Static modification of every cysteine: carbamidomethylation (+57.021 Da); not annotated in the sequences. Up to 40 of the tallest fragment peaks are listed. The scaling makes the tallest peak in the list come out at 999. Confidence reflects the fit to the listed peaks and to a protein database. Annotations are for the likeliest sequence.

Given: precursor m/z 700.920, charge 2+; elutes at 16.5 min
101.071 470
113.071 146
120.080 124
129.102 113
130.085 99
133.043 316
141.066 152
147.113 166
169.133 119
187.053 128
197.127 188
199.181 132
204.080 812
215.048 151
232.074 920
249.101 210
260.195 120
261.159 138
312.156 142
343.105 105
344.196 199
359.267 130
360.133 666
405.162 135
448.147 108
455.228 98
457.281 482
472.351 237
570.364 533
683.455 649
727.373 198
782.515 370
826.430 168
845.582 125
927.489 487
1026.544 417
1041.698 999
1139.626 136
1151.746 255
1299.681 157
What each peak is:
y_1+	147.113
y_2+	260.195
y_3+	359.267
y_4+	472.351
y_7+	845.582
y_9+	1041.698
b_2+	232.074
b_3+	360.133
y_1-H2O+	129.102
y_1-NH3+	130.085
b_3-NH3+	343.105
a_1+	133.043
a_2+	204.080
int. PV-CO	169.133
int. PV	197.127
int. FL	261.159
int. PVF	344.196
int. PVFL	457.281
int. PVFLL	570.364
immonium Q	101.071
immonium F	120.080
Sequence: CAQPVFLLLVIK [almost certain, 99%]
Elemental formula: C67H113N15O15S | Monoisotopic mass: 1399.8261 Da | Explained intensity: 62% | Cleavages seen: 7 of 11

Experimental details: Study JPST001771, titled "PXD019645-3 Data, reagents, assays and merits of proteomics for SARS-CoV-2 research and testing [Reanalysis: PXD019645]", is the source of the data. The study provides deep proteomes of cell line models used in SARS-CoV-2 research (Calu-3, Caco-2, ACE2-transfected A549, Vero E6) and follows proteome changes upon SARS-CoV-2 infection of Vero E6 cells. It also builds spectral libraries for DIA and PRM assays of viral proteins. Digestion of the proteins employed trypsin. Data acquired on Orbitrap Fusion Lumos.